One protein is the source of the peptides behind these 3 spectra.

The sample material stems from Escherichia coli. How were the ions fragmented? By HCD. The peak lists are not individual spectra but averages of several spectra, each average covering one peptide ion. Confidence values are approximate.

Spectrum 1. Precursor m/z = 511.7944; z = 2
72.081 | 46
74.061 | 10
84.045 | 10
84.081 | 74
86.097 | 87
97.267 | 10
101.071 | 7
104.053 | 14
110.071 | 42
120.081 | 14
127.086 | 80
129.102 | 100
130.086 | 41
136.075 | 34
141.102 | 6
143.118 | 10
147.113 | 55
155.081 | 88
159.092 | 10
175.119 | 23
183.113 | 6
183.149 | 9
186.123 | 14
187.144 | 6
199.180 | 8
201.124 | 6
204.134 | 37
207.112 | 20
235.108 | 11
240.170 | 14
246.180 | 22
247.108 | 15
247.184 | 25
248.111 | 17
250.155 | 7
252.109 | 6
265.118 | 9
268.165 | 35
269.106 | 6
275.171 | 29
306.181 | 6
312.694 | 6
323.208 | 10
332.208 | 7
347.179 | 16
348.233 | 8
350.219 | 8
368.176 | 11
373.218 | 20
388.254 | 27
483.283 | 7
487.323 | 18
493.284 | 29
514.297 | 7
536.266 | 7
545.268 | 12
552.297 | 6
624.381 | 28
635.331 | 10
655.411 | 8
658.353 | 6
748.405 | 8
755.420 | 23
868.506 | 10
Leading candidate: GPLMHVIAGK
Confidence in the match: 0.99
Competing matches: -
Peak labels: {"72.081": "immonium V", "84.081": "immonium K-NH3", "86.097": "immonium L/I", "104.053": "immonium M", "110.071": "immonium H", "127.086": "a2", "129.102": "y1-H2O", "130.086": "y1-NH3", "147.113": "y1", "155.081": "b2", "186.123": "y2-H2O", "204.134": "y2", "240.170": "a3", "250.155": "b3-H2O", "268.165": "b3", "269.106": "int MH", "275.171": "y3", "312.694": "y6^2", "350.219": "int HVI", "368.176": "int MHV", "388.254": "y4", "483.283": "y9^2", "487.323": "y5", "536.266": "b5", "624.381": "y6", "635.331": "b6", "755.420": "y7", "868.506": "y8"}

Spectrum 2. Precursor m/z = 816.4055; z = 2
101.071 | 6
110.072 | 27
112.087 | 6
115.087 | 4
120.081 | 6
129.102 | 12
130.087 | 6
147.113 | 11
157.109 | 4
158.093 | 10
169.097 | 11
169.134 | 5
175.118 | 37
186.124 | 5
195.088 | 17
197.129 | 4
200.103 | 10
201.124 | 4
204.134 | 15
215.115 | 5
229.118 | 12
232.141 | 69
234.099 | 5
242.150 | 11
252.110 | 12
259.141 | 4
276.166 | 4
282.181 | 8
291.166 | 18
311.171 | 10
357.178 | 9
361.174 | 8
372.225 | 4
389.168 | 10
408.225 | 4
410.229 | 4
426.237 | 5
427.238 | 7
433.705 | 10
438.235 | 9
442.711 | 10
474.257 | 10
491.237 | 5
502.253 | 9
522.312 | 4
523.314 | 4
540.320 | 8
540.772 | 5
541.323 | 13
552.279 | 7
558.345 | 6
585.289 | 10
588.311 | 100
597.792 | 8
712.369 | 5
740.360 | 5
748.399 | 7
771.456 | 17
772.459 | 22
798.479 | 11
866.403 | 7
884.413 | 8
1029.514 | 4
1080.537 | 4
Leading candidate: HGGHLTHGSPVNFSGK
Confidence in the match: 0.99
Competing matches: -
Peak labels: {"110.072": "immonium H", "120.081": "immonium F", "129.102": "y1-H2O", "130.087": "y1-NH3", "147.113": "y1", "186.124": "y2-H2O", "195.088": "b2", "204.134": "y2", "234.099": "b3-H2O", "252.110": "b3", "291.166": "y3", "311.171": "int PVN", "361.174": "a4", "389.168": "b4", "433.705": "b9-H2O^2", "438.235": "y4", "442.711": "b9^2", "474.257": "a5", "491.237": "b10^2", "502.253": "b5", "540.772": "b11^2", "552.279": "y5", "585.289": "b6-H2O", "597.792": "b12^2", "712.369": "a7", "740.360": "b7", "748.399": "y7", "866.403": "b9-H2O", "884.413": "b9", "1029.514": "y10", "1080.537": "b11"}

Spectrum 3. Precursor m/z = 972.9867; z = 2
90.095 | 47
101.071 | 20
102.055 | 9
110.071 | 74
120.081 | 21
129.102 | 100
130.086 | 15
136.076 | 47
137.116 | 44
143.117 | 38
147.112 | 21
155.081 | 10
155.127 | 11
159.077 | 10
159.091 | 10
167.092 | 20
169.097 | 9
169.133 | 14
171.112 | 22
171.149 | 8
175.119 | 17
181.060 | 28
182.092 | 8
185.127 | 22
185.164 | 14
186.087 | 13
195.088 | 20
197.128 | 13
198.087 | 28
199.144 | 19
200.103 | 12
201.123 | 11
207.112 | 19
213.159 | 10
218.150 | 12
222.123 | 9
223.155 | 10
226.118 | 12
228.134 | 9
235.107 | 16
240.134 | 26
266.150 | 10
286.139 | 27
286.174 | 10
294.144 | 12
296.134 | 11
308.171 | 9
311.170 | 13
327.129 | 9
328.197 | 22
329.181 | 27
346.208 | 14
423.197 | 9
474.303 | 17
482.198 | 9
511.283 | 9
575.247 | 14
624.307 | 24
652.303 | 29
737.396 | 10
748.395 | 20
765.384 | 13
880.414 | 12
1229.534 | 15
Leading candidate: GIDATGHIDYADLEKQAK
Confidence in the match: 0.99
Competing matches: -
Peak labels: {"101.071": "immonium Q", "102.055": "immonium E", "110.071": "immonium H", "129.102": "y1-H2O", "130.086": "y1-NH3", "136.076": "immonium Y", "143.117": "a2", "147.112": "y1", "171.112": "b2", "201.123": "y2-NH3", "218.150": "y2", "286.139": "b3", "296.134": "int TGH", "308.171": "int GHI", "328.197": "y3-H2O", "329.181": "y3-NH3", "346.208": "y3", "423.197": "int GHID", "474.303": "y4", "624.307": "a7", "652.303": "b7", "737.396": "a8", "765.384": "b8", "880.414": "b9", "1229.534": "b12"}

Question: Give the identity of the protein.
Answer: Serine hydroxymethyltransferase (glyA, P0A825).

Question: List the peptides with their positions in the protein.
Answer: HGGHLTHGSPVNFSGK (123-138), GIDATGHIDYADLEKQAK (146-163), GPLMHVIAGK (263-272).

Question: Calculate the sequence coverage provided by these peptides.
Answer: 44 of the 417 residues, or 11%.